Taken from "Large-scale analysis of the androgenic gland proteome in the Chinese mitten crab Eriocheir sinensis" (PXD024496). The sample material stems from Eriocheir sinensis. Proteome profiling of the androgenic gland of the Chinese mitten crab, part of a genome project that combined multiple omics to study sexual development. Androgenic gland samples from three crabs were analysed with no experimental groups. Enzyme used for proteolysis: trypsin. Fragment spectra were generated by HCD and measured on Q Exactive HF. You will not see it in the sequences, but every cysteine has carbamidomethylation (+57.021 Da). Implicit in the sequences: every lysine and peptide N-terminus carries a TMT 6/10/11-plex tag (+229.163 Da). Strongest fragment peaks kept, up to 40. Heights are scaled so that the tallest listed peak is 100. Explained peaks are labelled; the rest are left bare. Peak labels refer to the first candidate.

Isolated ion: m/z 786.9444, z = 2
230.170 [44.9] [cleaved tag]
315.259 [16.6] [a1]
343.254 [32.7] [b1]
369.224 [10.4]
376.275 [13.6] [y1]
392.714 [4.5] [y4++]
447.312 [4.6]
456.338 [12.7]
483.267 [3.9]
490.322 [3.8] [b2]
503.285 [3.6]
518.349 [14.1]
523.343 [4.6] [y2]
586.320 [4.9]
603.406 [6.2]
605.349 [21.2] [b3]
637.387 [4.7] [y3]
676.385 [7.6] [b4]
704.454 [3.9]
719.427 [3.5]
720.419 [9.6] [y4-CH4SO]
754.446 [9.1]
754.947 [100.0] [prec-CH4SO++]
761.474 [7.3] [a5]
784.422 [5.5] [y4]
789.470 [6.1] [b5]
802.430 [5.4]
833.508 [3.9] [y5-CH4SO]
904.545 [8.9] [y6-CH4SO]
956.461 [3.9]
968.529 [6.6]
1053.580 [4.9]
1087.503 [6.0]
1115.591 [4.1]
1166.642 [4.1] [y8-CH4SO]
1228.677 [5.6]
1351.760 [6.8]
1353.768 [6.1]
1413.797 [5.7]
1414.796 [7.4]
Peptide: LFDAIM[+15.9949]NFK, probability 99%
Calculated monoisotopic mass: 1571.8787 Da; Bonds covered: 8 of 8; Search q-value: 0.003; Protein: Elongation factor 2 (EF2, I0CF14); Residues: 286-294; Residues whose order the peaks leave open: none